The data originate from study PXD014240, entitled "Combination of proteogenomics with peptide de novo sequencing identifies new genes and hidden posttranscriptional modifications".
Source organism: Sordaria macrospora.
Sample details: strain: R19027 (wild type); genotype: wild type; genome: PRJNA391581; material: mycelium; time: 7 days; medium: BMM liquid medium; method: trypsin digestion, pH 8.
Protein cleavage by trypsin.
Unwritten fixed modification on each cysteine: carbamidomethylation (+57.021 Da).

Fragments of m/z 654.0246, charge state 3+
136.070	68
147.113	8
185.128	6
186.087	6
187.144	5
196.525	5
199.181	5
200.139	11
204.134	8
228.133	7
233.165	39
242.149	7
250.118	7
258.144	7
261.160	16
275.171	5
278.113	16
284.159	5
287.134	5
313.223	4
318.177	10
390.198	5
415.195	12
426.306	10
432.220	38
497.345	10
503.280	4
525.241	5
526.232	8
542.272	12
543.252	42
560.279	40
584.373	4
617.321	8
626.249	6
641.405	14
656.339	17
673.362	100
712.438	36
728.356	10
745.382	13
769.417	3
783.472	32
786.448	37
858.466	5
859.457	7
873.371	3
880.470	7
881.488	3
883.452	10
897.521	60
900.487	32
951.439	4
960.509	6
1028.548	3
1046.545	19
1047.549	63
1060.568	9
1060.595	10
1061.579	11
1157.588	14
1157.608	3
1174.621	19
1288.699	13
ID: KLALASGAANYNILQNNGK (confidence 99%)
Mods: none
Source protein: Adenosine 5'-monophosphoramidase HNT1 (SMACR_05912, A0A8S9A0D2)
Position in protein: 83-101
Observed mass: 1959.052 Da
Residues whose order the peaks leave open: K1-A3, G7-A8
Identified fragments:
- 147.113: y1
- 185.128: int. LA
- 186.087: int. AN
- 200.139: int. NI-CO
- 204.134: y2
- 228.133: int. NI
- 242.149: int. LQ
- 250.118: int. NY-CO
- 278.113: int. NY
- 287.134: int. ASGA
- 313.223: b3
- 318.177: y3
- 415.195: y4-NH3
- 426.306: b4
- 432.220: y4
- 497.345: b5
- 543.252: y5-NH3
- 560.279: y5
- 584.373: b6
- 656.339: y6-NH3
- 673.362: y6
- 712.438: b8
- 769.417: y7-NH3
- 783.472: b9
- 786.448: y7
- 897.521: b10
- 900.487: y8
- 1060.568: b11
- 1061.579: b11 isotope
- 1157.588: b12-NH3
- 1174.621: b12
Likely also present: FLSTIQNLDQK, charge 2, m/z 653.85; its peaks: b2 261.160, y2 275.171, y3 390.198, y4 503.280, y5 617.321, y6 745.382, y7 858.466, y9 1046.545